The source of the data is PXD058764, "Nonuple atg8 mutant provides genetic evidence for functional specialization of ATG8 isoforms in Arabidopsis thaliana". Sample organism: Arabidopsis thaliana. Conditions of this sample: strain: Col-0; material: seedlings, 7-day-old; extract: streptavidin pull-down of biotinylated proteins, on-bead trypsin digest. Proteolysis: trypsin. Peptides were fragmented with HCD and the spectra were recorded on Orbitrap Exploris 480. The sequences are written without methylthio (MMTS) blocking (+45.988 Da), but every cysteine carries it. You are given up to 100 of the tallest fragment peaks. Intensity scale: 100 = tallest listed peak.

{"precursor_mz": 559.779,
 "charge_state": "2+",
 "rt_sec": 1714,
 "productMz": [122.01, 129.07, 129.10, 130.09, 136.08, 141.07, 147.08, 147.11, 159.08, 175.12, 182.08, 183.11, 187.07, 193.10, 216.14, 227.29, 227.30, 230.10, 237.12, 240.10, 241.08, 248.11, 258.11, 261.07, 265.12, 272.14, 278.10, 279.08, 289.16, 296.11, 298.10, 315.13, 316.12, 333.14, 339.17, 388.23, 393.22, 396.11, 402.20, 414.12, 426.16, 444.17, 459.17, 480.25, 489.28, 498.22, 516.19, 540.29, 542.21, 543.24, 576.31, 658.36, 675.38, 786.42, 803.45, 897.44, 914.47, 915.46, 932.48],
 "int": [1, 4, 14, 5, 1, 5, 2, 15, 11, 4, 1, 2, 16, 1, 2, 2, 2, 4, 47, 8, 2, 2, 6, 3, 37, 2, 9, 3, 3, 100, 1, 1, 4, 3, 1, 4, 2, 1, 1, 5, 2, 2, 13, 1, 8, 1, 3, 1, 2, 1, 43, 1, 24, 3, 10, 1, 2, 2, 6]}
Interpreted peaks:
- y1 +R, 175.12
- y2 +N, 289.16
- y3 +V, 388.23
- y4 +T, 489.28
- y5 +S, 576.31
- y6 +V, 675.38
- y7 +Q, 803.45
- y8 +E, 932.48
- b2 +GE, 187.07
- b3 +E, 316.12
- b4 +Q, 444.17
- b5 +V, 543.24
- y2-NH3, 272.14
- y6-NH3, 658.36
- y7-NH3, 786.42
- y7-H2O^2, 393.22
- y8-H2O, 914.47
- y8-NH3, 915.46
- b3-H2O, 298.10
- b4-H2O, 426.16
- a2, 159.08
- internal STVN, 402.20
Proposed sequence: GEEQVSTVNR
Conf.: strong
Other candidates: none in contention
Modified residues: none | Molecular formula: C44H75N15O19 | Share of listed intensity explained: 33% | Bonds covered: 8 of 9 | Order not fixed by the main ion series: G1-E2